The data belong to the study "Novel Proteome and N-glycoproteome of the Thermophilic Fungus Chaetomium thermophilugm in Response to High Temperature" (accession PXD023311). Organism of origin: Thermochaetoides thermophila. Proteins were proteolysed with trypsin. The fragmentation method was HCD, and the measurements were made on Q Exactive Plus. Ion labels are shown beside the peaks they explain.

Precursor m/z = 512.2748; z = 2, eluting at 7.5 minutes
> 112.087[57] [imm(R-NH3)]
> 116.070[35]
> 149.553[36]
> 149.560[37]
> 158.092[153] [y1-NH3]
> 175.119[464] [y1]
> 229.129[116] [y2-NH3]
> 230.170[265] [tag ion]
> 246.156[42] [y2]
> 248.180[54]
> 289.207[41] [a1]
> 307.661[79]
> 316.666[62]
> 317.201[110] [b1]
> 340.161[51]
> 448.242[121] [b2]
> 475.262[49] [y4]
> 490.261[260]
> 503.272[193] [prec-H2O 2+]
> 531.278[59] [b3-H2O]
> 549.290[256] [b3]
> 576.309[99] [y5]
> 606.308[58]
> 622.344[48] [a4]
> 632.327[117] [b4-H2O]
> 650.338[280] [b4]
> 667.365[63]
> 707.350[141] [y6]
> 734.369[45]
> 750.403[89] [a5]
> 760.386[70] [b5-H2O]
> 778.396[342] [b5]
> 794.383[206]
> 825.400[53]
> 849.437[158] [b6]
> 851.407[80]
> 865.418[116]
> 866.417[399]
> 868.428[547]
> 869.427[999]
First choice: (tmt)-SMTTQAR (prob. 0.99)
Calculated monoisotopic mass: 1022.5382 Da | Precursor error: -3.0 ppm | Explained intensity: 51% | Bonds covered: 6 of 6 | Protein's organism: Chaetomium thermophilum | Measured neutral mass: 1022.535 Da | Order taken from the database: none